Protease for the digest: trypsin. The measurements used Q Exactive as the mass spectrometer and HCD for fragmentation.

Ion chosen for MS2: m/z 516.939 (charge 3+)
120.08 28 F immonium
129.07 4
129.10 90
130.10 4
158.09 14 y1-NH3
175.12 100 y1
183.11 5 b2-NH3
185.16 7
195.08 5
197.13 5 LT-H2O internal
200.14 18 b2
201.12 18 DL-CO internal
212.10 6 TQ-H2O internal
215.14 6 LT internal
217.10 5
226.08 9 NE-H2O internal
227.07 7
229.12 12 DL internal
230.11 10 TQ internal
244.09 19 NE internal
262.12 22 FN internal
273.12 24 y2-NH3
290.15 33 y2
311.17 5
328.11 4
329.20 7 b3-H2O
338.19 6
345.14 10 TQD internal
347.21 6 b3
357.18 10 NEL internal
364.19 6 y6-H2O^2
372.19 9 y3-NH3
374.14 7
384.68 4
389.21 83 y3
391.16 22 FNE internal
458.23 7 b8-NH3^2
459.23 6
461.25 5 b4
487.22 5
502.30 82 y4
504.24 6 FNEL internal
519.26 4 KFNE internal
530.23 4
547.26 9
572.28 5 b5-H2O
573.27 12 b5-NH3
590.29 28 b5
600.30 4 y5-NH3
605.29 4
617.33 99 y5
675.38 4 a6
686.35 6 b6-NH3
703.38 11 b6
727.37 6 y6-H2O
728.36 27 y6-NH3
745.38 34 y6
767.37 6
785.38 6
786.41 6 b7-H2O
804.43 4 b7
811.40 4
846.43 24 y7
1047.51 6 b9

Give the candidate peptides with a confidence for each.
#1 AKFNELTQDLVDR: 95%

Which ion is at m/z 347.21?
That's b3 at m/z 347.21, in other words the first 3 residues (AKF), charge 1+.

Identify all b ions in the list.
b2, b3, b4, b5, b6, b7 and b9.

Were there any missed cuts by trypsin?
Missed cleavage count: 1; located after K2.

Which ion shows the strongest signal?
The peak at m/z 175.12 belongs to y1, i.e. the last residue (R), charge 1+.